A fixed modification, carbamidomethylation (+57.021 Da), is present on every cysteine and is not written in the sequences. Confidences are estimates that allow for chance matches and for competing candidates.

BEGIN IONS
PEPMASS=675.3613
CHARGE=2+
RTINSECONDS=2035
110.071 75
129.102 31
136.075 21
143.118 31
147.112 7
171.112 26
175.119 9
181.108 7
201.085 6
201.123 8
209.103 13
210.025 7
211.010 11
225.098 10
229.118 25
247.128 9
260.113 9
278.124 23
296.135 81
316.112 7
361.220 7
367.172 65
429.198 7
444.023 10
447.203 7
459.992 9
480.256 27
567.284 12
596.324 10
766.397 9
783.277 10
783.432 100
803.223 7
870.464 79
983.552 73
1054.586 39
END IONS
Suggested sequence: ASHALSPPVEVSR
Probability: 99%
Competing matches: none found
PTMs: none | Mass error: -1.4 ppm | Explained intensity: 75% | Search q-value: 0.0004 | Stretches of unproven order: A1-S2, P7-E10, V11-S12
What each peak is:
  783.432 y7
  296.135 b3
  870.464 y8
  110.071 imm H
  983.552 y9
  367.172 b4
  1054.586 y10
  480.256 b5
  229.118 internal-VE
  278.124 b3-H2O
  209.103 internal-HA
  567.284 b6
  596.324 y11++
  225.098 internal-SH
  175.119 y1
  201.123 internal-LS
  181.108 internal-HA-CO
  361.220 y3

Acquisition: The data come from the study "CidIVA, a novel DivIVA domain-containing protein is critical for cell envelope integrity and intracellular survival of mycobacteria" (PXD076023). Sample conditions: organism: Mycobacterium smegmatis; material: cell lysate immunoprecipitate; treatment: anti-FLAG pull-down; time: 12 h growth. Protein digestion was performed with trypsin. Note that the data were acquired on orbitrap with HCD fragmentation.